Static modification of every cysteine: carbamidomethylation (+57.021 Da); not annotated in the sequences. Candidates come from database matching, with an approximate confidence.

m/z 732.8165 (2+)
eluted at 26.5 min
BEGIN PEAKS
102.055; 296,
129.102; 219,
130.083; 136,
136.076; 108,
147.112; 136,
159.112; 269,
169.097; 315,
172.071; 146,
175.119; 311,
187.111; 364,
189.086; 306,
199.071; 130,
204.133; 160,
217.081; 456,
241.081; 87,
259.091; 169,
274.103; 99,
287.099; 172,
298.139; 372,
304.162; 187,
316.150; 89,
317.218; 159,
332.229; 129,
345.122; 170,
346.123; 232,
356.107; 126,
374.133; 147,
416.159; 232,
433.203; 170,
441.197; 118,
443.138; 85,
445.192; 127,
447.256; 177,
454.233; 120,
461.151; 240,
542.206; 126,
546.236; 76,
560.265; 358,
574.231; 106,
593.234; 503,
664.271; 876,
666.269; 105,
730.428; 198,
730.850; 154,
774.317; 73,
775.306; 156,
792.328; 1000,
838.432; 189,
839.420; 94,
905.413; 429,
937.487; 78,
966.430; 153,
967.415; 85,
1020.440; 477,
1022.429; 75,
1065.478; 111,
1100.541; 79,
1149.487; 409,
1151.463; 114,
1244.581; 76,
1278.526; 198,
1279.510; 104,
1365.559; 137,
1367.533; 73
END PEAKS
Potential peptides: {"VSEEDIQACEER": "99%"}
Chemical formula: C57H93N17O26S | Cleavages seen: 11 of 11 | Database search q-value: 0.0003 | Order not fixed by the main ion series: none
Peak identities: 102.055 immonium E, 159.112 a2, 169.097 b2-H2O, 175.119 y1, 189.086 SE-CO internal, 199.071 SE-H2O internal, 217.081 SE internal, 241.081 EE-H2O internal, 259.091 EE internal, 298.139 b3-H2O, 304.162 y2, 316.150 b3, 346.123 SEE internal, 433.203 y3, 445.192 b4, 461.151 SEED internal, 542.206 b5-H2O, 593.234 y4, 664.271 y5, 774.317 y6-H2O, 775.306 y6-NH3, 792.328 y6, 905.413 y7, 1020.440 y8, 1149.487 y9, 1278.526 y10, 1365.559 y11

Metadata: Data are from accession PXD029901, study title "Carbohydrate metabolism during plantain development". Sampled organism(s): Musa AAB Group. The sample: material: fruit pulp; extract: phenol extraction, ammonium acetate precipitation, tryptic digest. Proteins were cut into peptides with trypsin. Instrument | Q Exactive.